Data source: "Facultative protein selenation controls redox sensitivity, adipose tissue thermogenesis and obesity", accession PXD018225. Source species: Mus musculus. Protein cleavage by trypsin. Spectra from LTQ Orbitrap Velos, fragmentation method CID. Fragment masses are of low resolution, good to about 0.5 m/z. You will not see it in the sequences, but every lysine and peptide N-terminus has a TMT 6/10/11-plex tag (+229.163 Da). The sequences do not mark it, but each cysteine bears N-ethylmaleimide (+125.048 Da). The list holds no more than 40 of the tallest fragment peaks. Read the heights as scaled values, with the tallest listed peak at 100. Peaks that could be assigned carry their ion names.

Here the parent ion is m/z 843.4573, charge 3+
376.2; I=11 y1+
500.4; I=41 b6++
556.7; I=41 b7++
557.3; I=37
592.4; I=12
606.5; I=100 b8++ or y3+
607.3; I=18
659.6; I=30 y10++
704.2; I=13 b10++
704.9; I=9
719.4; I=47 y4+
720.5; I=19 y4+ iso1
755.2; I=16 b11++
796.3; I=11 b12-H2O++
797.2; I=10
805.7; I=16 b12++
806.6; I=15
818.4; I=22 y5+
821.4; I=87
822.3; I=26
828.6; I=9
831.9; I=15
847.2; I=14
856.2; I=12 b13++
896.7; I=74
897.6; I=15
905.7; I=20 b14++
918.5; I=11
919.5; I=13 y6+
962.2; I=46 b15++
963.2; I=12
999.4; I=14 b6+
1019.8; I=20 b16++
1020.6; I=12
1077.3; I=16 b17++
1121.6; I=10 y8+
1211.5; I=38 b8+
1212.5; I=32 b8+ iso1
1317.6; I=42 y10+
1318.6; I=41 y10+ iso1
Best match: GCFHAEIVPVTTTVLN(deam)DK
Match probability: 95%
Lower-ranked matches: n/a
Elemental formula: C108[13C]8H184N24[15N]2O34S
Calculated monoisotopic mass: 2527.3398 Da
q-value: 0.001
Precursor neutral mass: 2527.350 Da
Order taken from the database: G1-E6, P9-V10